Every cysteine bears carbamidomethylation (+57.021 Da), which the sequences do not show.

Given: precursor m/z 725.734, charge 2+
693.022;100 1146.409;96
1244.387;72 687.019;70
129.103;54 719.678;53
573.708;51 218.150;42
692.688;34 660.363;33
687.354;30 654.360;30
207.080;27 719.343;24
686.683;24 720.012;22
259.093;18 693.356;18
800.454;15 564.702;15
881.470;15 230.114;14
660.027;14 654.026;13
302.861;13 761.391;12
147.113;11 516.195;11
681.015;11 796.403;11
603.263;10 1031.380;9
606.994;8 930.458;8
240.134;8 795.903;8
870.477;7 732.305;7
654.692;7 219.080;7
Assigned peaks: 207.080 y2, 240.134 b2-H2O, 516.195 b9-H3PO4++, 573.708 b10-H3PO4++, 603.263 b5, 732.305 b6, 1031.380 b9-H3PO4, 1146.409 b10-H3PO4, 1244.387 b10
Putative peptide: KEESEES[Phospho]DDDMG (prob. 90%)
Modified residues: phosphorylation on S7; Calculated monoisotopic mass: 1449.4491 Da; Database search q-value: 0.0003; Observed mass: 1449.453 Da; Specificity: one end was not made by the enzyme; Stretches of unproven order: K1-E5, S7-D10, M11-G12

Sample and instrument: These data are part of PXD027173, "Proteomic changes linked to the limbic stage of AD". Species sampled: Homo sapiens. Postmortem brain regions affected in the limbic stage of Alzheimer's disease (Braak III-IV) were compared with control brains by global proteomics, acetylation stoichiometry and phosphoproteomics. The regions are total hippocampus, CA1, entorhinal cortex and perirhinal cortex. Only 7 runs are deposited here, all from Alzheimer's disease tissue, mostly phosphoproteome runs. Sample details: material: brain tissue, entorhinal cortex; clinical group: Alzheimer's disease (Braak stage III-IV); extract: Fe(III)-IMAC phosphopeptide enrichment. Digested with trypsin. Acquisition: HCD on Q Exactive HF.